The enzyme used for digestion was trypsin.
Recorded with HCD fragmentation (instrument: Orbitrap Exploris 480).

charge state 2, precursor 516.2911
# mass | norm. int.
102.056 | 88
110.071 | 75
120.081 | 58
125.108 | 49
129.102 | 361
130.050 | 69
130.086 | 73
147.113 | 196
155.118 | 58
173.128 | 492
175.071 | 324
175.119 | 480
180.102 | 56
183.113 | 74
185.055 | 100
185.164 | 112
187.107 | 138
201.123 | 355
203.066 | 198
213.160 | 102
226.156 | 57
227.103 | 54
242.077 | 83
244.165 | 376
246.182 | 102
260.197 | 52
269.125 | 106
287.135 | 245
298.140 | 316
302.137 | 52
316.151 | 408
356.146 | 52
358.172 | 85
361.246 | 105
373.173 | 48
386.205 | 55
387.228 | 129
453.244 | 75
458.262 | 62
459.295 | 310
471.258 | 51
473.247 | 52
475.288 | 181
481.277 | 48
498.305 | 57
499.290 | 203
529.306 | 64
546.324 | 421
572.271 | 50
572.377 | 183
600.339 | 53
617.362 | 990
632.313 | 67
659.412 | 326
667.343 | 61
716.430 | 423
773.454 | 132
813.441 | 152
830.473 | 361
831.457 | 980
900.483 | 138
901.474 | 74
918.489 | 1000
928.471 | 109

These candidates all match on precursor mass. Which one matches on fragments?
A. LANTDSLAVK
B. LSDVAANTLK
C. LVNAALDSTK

B; LSDVAANTLK. In terms of matched b and y ions, the counts are 3 for A, 11 for B and 3 for C.

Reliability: near certain
Peak identities: 129.102 (y1-H2O), 130.086 (y1-NH3), 147.113 (y1), 173.128 (a2), 183.113 (b2-H2O), 201.123 (b2), 260.197 (y2), 269.125 (internal-ANT-H2O), 287.135 (internal-ANT), 298.140 (b3-H2O), 302.137 (internal-SDV), 316.151 (b3), 358.172 (internal-AANT), 361.246 (y3), 373.173 (internal-SDVA), 458.262 (y4-NH3), 475.288 (y4), 546.324 (y5), 600.339 (y6-NH3), 617.362 (y6), 716.430 (y7), 813.441 (y8-H2O), 831.457 (y8), 900.483 (y9-H2O), 918.489 (y9)
Further peaks fit a co-eluting peptide: DSGNSLGGVVK (2+, m/z 516.77): 203.066 (b2), 246.182 (y2), 459.295 (y5), 572.377 (y6), 659.412 (y7), 773.454 (y8), 830.473 (y9)